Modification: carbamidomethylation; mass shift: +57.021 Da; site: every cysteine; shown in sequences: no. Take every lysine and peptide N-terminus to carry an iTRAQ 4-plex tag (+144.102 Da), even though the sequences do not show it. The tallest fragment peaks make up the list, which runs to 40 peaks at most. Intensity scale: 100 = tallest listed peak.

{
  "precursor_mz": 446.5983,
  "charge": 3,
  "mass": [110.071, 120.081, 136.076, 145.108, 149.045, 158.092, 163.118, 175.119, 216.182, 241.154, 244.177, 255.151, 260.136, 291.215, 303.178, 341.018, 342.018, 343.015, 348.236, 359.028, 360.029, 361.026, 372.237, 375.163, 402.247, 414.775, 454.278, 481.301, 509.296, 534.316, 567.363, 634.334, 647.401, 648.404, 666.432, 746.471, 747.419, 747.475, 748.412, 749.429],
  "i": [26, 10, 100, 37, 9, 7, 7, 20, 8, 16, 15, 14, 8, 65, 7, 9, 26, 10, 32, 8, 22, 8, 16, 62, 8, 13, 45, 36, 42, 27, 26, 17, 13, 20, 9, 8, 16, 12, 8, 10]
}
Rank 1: LNHYVLYK
Posterior probability: 99%
Molecular formula: C59[13C]6H100N14[15N]2O14; Mass error: -1.2 ppm; Bonds covered: 6 of 7; Organism: Mus musculus
Fragment matches: y1 +K (291.215), y2 +Y (454.278), y3 +L (567.363), y4 +V (666.432), b2 +LN (372.237), b3 +H (509.296), b3^2+ (255.151), a3 (481.301), Imm-H (110.071), Imm-Y (136.076), intact tag (145.108)

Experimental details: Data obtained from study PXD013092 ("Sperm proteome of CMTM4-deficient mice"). In terms of species, the sample is from Mus musculus. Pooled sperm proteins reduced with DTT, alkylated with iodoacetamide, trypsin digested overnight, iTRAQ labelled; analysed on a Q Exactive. Recorded for this sample: material: sperm; itraq mix: Cmtm4 knockout and wild type. Protease used: trypsin. Instrument | Q Exactive.